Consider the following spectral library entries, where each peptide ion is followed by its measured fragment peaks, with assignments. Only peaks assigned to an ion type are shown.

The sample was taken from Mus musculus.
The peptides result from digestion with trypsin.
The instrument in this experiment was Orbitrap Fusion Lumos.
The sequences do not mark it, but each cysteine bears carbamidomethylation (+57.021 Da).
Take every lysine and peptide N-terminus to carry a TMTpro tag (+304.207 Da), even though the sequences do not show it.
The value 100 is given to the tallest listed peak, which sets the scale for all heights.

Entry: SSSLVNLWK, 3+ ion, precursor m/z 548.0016
159.092[25%] W immonium
214.121[6%] int. VN
305.216[29%] cleaved tag
310.691[8%] y(2)-NH3^2+
392.248[6%] b(1)
451.322[100%] y(1)
479.283[6%] b(2)
538.321[5%] a(3)
566.312[51%] b(3)
620.379[3%] y(2)-NH3
637.402[37%] y(2)
651.403[18%] a(4)
661.386[10%] b(4)-H2O
679.396[70%] b(4)
750.476[7%] a(5)
778.465[24%] b(5)
847.501[2%] y(4)-NH3
864.532[4%] y(4)
892.509[16%] b(6)
How sure: 99%

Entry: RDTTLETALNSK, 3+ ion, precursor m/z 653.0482
102.055[21%] E immonium
288.676[18%] b(2)^2+
305.216[52%] cleaved tag
451.322[100%] y(1)
510.789[55%] b(6)^2+
538.355[77%] y(2)
552.302[23%] b(7)-H2O^2+
561.312[68%] b(7)^2+
587.823[17%] b(8)-H2O^2+
588.325[19%] b(8)-NH3^2+
596.833[51%] b(8)^2+
710.393[13%] b(10)^2+
761.418[22%] b(4)-NH3
765.483[20%] y(4)
836.510[14%] y(5)
874.491[13%] b(5)-NH3
1020.572[25%] b(6)
1121.622[26%] b(7)
1164.665[37%] a(8)
1192.667[25%] b(8)
How sure: 99%

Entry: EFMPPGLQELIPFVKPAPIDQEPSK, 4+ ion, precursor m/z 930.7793
101.072[5%] Q immonium
120.081[3%] F immonium
217.135[3%] int. PF-CO
240.099[3%] int. QE-H2O
245.129[6%] int. PF
252.135[12%] int. PPG
258.110[12%] int. QE
305.215[13%] cleaved tag
318.207[4%] y(3)^2+
326.173[4%] int. PID
365.221[6%] int. PPGL
371.195[4%] int. LQE
396.228[4%] int. PGLQ
434.256[7%] b(1)
451.322[7%] y(1)
493.280[19%] int. PPGLQ
538.354[5%] y(2)
553.332[2%] a(2)
581.329[23%] b(2)
622.321[24%] int. PPGLQE
635.406[38%] y(3)
684.374[10%] a(3)
712.369[100%] b(3)
764.448[5%] y(4)
776.502[25%] int. PFVK
809.424[5%] b(4)
875.485[3%] y(5)-NH3
892.515[5%] y(5)
944.588[8%] int. PFVKPA
963.492[16%] b(6)
1007.536[5%] y(6)
1076.583[15%] b(7)
1081.144[9%] y(14)^2+
1217.675[7%] y(8)
1333.685[3%] b(9)
1385.764[9%] y(10)
How sure: 99%

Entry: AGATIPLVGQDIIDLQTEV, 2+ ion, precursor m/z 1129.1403
101.071[6%] Q immonium
183.150[7%] int. IP-CO
186.088[4%] int. GQ
203.103[3%] int. TE-CO
211.145[14%] int. IP
212.104[7%] int. QT-H2O
213.087[4%] int. TE-H2O
229.119[12%] y(2)-H2O
230.116[4%] int. QT
231.098[6%] int. TE
242.151[4%] int. LQ
244.094[4%] int. QD
285.156[3%] int. VGQ
301.116[13%] int. GQD
310.212[8%] int. PLV
342.203[4%] int. DII
357.179[4%] int. QDI
367.235[3%] int. PLVG
376.253[12%] b(1)
400.184[9%] int. VGQD
414.201[5%] int. GQDI
433.275[5%] b(2)
457.232[4%] int. DIID
458.227[6%] y(4)-H2O
476.316[4%] a(3)
495.296[4%] int. PLVGQ
504.313[19%] b(3)
577.369[4%] a(4)
587.349[16%] b(4)-H2O
605.360[61%] b(4)
610.322[22%] int. PLVGQD
690.449[16%] a(5)
700.434[28%] b(5)-H2O
718.445[100%] b(5)
815.503[4%] b(6)
928.582[24%] b(7)
1027.651[12%] b(8)
1084.674[3%] b(9)
1327.767[3%] b(11)
1328.760[4%] b(11) M+1
How sure: 99%